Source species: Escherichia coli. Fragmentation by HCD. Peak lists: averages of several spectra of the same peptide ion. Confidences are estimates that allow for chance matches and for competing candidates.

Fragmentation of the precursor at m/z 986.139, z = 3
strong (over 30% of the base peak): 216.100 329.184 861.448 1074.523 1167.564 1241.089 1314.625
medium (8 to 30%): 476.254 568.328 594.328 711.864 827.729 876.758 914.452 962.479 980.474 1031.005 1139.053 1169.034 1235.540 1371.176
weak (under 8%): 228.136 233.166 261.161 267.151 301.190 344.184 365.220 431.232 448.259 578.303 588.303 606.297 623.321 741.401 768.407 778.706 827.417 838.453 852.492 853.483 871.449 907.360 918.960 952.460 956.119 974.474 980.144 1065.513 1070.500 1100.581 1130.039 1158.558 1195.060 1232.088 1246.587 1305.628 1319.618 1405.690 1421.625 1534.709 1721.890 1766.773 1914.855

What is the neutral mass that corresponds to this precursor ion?
2955.395 Da, i.e. (m/z − 1.00728) × 3.

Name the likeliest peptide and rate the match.
TNIFFGESHSDWLPVRGGESGDFVFR (99%)

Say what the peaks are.
b2+	216.100
internal NI	228.136
internal IF-CO	233.166
internal IF	261.161
a3+	301.190
b3+	329.184
a4+	448.259
b4+	476.254
y4+	568.328
b5-NH3+	606.297
b5+	623.321
y13++	711.864
y14++	768.407
y7+	827.417
y15++	861.448
y23+++	876.758
y24+++	914.452
y16++	918.960
y25+++	952.460
y17++	962.479
p-H2O+++	980.144
p-NH3+++	980.474
y18++	1031.005
b19++	1065.513
y10+	1070.500
y19++	1074.523
y20-H2O++	1130.039
y20++	1139.053
y21-H2O++	1158.558
y21++	1167.564
b22++	1195.060
y22-H2O++	1232.088
b11+	1235.540
y22++	1241.089
y23-H2O++	1305.628
y23++	1314.625
y24++	1371.176
y13-NH3+	1405.690
b12+	1421.625
b13+	1534.709
y15+	1721.890